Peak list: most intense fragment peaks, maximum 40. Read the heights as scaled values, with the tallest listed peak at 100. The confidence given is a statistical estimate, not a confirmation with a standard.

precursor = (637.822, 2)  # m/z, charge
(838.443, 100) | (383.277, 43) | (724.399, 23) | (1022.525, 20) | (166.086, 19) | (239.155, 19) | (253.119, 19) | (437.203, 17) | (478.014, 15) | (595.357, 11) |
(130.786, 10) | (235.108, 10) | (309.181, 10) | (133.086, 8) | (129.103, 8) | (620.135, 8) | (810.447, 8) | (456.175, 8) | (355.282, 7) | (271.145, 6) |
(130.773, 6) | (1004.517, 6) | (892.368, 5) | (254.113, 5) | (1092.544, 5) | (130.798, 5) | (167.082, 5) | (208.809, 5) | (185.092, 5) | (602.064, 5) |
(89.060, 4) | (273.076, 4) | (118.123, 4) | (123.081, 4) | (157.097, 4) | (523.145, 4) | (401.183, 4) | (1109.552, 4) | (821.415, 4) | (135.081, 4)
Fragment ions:
  838.443 b7
  383.277 b3
  724.399 b6
  1022.525 b9
  166.086 y1
  253.119 y2
  437.203 y4
  595.357 b5
  235.108 y2-18
  810.447 a7
  456.175 int PDEN
  355.282 a3
  1004.517 b9-18
  892.368 y8
  167.082 int PS-18
  185.092 int PS
  157.097 int PS-28
  1109.552 b10
  821.415 b7-17
Peptide: RLIPDENPSSF (confident, 99%)
Modifications: none | Molecular formula: C56H87N15O19 | Monoisotopic mass: 1273.6303 Da | Bond coverage: 6 of 10 | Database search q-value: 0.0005 | Protein match: E3 ubiquitin-protein ligase RNF125 (RNF125, Q96EQ8) | Taxon: Homo sapiens | Neutral mass: 1273.629 Da | Residues the ladder does not order: R1-I3, P4-D5, P8-S9

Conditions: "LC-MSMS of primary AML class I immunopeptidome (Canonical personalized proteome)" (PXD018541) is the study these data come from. The sample analysed here came from Homo sapiens. Sample conditions: material: leukemic blasts; clinical group: acute myeloid leukemia; extract: MHC class I peptides. Data were acquired on peptides that had not been treated with a protease. Which instrument? Q Exactive HF.